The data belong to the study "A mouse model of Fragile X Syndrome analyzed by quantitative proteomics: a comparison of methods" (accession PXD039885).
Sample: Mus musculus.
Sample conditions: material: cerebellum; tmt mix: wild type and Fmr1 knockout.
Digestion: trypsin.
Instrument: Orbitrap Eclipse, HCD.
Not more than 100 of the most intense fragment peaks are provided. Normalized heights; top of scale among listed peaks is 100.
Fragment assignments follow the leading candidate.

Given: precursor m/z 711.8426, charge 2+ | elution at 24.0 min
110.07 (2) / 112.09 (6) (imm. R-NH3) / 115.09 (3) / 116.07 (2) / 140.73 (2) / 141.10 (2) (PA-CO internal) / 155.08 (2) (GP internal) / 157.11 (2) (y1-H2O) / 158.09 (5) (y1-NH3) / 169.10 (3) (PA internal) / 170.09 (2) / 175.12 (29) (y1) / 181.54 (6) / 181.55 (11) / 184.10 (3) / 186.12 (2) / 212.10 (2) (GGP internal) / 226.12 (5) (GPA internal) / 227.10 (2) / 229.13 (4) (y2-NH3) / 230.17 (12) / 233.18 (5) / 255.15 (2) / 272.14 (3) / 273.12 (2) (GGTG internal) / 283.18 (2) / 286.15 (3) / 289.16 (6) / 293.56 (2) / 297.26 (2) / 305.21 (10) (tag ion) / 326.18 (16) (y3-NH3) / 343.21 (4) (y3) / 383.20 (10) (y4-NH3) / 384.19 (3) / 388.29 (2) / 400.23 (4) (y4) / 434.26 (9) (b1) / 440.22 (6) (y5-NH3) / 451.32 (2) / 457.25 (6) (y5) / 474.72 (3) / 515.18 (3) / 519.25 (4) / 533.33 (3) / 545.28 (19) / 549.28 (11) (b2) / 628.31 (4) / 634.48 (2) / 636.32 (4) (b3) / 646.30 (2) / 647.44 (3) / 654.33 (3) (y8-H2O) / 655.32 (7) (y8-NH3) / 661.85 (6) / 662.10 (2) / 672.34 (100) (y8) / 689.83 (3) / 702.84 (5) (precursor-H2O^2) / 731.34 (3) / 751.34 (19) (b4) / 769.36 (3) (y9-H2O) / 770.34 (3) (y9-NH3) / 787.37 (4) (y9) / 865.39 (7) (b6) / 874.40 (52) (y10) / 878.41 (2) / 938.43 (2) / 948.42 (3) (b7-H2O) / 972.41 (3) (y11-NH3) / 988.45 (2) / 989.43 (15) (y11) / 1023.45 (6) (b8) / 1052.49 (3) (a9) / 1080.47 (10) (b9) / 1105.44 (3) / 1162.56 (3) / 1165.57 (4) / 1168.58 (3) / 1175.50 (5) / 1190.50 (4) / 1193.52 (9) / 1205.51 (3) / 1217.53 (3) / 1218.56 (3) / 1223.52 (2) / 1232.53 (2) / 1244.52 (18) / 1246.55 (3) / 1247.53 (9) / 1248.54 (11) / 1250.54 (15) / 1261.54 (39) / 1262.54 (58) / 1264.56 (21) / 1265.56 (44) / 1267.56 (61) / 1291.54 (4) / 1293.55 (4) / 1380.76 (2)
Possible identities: {"[TMTpro]-EDSDGGTGGPAR": "secure, 99%"}
Calculated monoisotopic mass: 1421.6707 Da; Intensity explained: 45%; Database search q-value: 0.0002; Taxon: Mus musculus; Precursor neutral mass: 1421.671 Da; Order not fixed by the main ion series: P10-A11